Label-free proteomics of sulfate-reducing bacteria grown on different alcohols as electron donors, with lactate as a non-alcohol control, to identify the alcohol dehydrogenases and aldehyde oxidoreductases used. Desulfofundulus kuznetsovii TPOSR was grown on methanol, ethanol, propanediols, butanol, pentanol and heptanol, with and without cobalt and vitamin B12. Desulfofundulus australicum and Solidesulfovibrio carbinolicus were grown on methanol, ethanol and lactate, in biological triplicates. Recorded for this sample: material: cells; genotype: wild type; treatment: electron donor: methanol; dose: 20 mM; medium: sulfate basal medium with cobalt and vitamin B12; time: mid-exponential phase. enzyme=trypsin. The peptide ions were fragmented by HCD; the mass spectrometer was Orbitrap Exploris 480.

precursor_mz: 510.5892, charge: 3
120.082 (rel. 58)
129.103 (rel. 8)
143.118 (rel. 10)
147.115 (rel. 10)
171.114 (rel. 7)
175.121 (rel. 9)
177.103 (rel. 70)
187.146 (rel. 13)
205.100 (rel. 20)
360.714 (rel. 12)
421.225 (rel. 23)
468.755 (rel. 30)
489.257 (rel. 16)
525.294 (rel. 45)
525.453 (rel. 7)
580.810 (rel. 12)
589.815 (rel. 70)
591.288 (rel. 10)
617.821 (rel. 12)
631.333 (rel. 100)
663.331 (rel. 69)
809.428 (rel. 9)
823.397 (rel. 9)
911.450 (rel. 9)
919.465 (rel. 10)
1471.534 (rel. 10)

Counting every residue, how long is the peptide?
The peptide has 12 residues.

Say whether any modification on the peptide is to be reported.
Yes, modified as follows: oxidation on M3.

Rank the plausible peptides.
* GFM(ox)ELSELFRER (confidence 99%)

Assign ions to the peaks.
175.121 y1 | 360.714 y5(2+) | 468.755 y7(2+) | 525.294 y8(2+) | 589.815 y9(2+) | 663.331 y10(2+) | 205.100 b2 | 919.465 y7-17 | 580.810 y9-18(2+) | 631.333 y10-64(2+) | 177.103 a2 | 489.257 precursor-64(3+) | 120.082 immonium F

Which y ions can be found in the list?
y1, y5, y7, y8, y9 and y10.

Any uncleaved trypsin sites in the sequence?
The chain stayed uncut after R10, which makes 1.